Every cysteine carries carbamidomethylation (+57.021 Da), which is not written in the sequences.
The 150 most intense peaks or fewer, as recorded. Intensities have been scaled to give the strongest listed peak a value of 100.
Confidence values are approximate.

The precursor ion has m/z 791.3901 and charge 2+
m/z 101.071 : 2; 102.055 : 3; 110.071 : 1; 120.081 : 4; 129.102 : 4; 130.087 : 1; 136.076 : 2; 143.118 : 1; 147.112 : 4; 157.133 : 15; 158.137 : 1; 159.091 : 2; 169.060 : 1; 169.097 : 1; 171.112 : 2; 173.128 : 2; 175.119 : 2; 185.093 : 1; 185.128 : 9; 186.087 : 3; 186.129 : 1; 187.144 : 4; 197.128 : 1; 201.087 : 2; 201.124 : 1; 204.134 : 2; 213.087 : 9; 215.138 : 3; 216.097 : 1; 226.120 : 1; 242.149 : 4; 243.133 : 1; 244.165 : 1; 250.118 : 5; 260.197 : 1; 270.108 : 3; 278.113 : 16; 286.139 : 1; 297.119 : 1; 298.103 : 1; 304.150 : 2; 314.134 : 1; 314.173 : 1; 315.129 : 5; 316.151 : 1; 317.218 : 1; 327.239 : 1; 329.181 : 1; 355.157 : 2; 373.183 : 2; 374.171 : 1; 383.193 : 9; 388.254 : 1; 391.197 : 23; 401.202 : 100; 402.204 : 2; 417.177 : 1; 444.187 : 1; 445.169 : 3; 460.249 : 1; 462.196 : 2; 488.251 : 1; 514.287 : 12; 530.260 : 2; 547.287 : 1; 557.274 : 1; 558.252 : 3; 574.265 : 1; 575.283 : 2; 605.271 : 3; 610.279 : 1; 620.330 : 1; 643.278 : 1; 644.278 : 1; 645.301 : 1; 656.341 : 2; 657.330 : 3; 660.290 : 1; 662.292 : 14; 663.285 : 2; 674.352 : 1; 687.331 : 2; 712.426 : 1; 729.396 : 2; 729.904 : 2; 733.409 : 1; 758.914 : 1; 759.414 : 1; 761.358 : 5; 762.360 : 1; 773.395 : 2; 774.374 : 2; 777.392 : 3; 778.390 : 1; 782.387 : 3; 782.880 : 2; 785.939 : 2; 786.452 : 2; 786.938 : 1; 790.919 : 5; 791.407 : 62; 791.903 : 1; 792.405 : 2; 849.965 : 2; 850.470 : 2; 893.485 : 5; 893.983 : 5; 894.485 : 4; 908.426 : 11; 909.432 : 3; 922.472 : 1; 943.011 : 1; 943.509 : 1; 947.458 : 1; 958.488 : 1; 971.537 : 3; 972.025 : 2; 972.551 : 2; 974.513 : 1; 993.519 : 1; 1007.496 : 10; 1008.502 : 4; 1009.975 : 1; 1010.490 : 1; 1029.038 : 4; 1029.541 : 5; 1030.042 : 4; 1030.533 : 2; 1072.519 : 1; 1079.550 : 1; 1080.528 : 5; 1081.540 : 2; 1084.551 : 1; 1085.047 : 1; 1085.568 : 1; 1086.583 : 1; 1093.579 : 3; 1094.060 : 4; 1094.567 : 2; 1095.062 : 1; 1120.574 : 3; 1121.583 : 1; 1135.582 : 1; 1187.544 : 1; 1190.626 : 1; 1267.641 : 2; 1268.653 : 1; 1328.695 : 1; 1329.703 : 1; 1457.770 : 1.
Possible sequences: {"QGEFIVFVGPSGCGK": "99%"}
Formula: C71H108N18O21S | Monoisotopic mass: 1580.7657 Da | Precursor error: -0.0 ppm | Share of listed intensity explained: 20% | Bond coverage: 10 of 14 | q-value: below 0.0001 | Precursor neutral mass: 1580.766 Da
Matched peaks: 101.071 = a_1; 102.055 = E immonium; 120.081 = F immonium; 129.102 = y_1-H2O; 130.087 = y_1-NH3; 147.112 = y_1; 169.060 = b_2-NH3; 186.087 = b_2; 204.134 = y_2; 297.119 = b_3-H2O; 298.103 = b_3-NH3; 315.129 = b_3; 444.187 = b_4-H2O; 445.169 = b_4-NH3; 462.196 = b_4; 547.287 = a_5; 557.274 = b_5-H2O; 558.252 = b_5-NH3; 575.283 = b_5; 605.271 = y_6; 644.278 = y_7-H2O; 656.341 = b_6-H2O; 657.330 = b_6-NH3; 662.292 = y_7; 674.352 = b_6; 761.358 = y_8; 762.360 = y_8 13C; 782.387 = precursor-H2O²⁺; 908.426 = y_9; 909.432 = y_9 13C; 1007.496 = y_10; 1008.502 = y_10 13C; 1120.574 = y_11; 1121.583 = y_11 13C; 1267.641 = y_12; 1268.653 = y_12 13C

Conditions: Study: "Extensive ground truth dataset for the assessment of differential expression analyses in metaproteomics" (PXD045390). Enzymatic digestion was performed using trypsin. Setup: Orbitrap Exploris 480, HCD.